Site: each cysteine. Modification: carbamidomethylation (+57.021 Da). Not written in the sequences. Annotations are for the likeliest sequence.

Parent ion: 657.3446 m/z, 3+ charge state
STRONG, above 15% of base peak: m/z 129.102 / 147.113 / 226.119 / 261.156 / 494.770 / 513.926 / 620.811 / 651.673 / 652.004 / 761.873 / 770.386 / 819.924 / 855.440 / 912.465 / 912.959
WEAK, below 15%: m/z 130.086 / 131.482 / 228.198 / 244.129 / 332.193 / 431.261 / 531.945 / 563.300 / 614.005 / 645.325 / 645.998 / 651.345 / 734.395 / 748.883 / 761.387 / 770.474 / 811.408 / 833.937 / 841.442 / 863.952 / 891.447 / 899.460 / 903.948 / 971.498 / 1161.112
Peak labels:
147.113: y1
261.156: y2
332.193: y3
431.261: y4
494.770: b8++
563.300: b9++
620.811: b10++
770.386: b13++
819.924: b14++
855.440: b15++
912.465: b16++
129.102: y1-H2O
130.086: y1-NH3
244.129: y2-NH3
971.498: b8-NH3
761.387: b13-H2O++
761.873: b13-NH3++
811.408: b14-NH3++
903.948: b16-NH3++
651.345: parent-H2O+++
651.673: parent-NH3+++
652.004: parent-NH3+++ isotope
912.959: b16++ isotope
Best hit: [+43.0058]-AYVRLARDHDALDVANK
ID confidence: outside chance
Measured neutral mass: 1969.012 Da

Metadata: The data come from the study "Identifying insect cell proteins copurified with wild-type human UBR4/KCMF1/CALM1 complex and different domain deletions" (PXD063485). The specimen is from Trichoplusia ni. The sample: strain: High Five cells; material: purified recombinant human UBR4/KCMF1/CALM1 complex with copurified insect proteins; extract: HisTrap affinity and size-exclusion purification. Enzymatic digestion was performed using trypsin. The peptide ions were fragmented by HCD; the mass spectrometer was Orbitrap Exploris 480.